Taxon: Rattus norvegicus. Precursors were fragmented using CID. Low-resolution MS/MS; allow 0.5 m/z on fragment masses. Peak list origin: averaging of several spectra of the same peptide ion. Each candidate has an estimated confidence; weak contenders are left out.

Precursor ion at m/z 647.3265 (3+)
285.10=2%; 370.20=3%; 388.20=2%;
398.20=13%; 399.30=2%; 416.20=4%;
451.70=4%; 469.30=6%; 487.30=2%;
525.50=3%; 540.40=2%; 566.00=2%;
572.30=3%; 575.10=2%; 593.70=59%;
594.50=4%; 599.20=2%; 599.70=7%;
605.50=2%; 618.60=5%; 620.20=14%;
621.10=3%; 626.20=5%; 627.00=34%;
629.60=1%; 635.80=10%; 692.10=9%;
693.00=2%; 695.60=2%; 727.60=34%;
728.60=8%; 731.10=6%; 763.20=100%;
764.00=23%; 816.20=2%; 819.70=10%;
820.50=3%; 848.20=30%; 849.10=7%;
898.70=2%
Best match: SGTGIAAM[+15.9949]SVM[+15.9949]RPELIM[+15.9949]K (very strong, 99%)
Mods: oxidation on M8, oxidation on M11 and oxidation on M17 | Formula: C80H142N22O27S3 | Calculated monoisotopic mass: 1938.9577 Da | Explained intensity: 50% | Source protein: V-type proton ATPase 16 kDa proteolipid subunit c (Atp6v0c, P63081) | Location: 37-54
Marked peaks: b5-H2O = 398.20, b5-H2O isotope = 399.30, b5 = 416.20, b6-H2O = 469.30, b6 = 487.30, y8²⁺ = 525.50, y9²⁺ = 575.10, y11²⁺ = 692.10, y12²⁺ = 727.60, y13²⁺ = 763.20, y14²⁺ = 819.70, y15²⁺ = 848.20